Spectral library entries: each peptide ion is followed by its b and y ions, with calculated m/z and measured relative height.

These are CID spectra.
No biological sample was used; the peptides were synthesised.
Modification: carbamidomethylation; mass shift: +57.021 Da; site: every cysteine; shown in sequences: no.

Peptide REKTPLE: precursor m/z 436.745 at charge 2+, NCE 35
1. (363.219 100) [b6^2]
2. (358.197 30) [y3]
3. (414.246 22) [b3]
4. (515.294 20) [b4]
5. (358.695 13) [y6^2]
6. (725.430 10) [b6]
7. (306.677 6) [b5^2]
8. (261.145 5) [y2]
9. (148.060 4) [y1]
10. (459.245 4) [y4]
11. (286.151 3) [b2]
12. (294.174 3) [y5^2]
13. (587.340 3) [y5]
14. (716.383 3) [y6]
15. (612.346 1) [b5]

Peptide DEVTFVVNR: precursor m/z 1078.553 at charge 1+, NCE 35
1. (963.526 100) [y8]
2. (834.483 36) [y7]
3. (691.330 6) [b6]
4. (634.367 3) [y5]
5. (790.398 3) [b7]
6. (344.145 2) [b3]
7. (487.299 2) [y4]
8. (735.415 2) [y6]
9. (445.193 1) [b4]
10. (592.261 1) [b5]

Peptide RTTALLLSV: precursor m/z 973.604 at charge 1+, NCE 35
1. (856.525 100) [b8]
2. (769.493 49) [b7]
3. (430.241 40) [b4]
4. (656.409 30) [b6]
5. (543.325 20) [b5]
6. (431.286 6) [y4]
7. (359.204 5) [b3]
8. (544.370 4) [y5]
9. (716.455 2) [y7]
10. (817.503 2) [y8]

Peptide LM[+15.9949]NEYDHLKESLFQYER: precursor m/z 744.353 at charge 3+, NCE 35
1. (985.966 100) [y15^2]
2. (864.423 25) [y13^2]
3. (725.378 24) [y11^2]
4. (942.468 14) [y7]
5. (1071.510 14) [y8]
6. (855.436 12) [y6]
7. (595.283 11) [y4]
8. (928.944 11) [y14^2]
9. (656.848 10) [y10^2]
10. (645.295 9) [b10^2]
11. (1059.484 9) [y16^2]
12. (600.306 8) [y9^2]
13. (782.303 7) [b6]
14. (818.887 7) [b13^2]
15. (467.225 6) [y3]
16. (688.811 6) [b11^2]
17. (1032.446 6) [b8]
18. (261.127 5) [b2]
19. (919.361 5) [b7]
20. (782.891 4) [y12^2]
21. (1199.605 4) [y9]
22. (504.212 3) [b4]
23. (580.774 3) [b9^2]
24. (1028.970 3) [b16^2]
25. (371.680 2) [y5^2]
26. (667.276 2) [b5]
27. (882.917 2) [b14^2]
28. (964.448 2) [b15^2]
29. (375.170 1) [b3]
30. (460.184 1) [b7^2]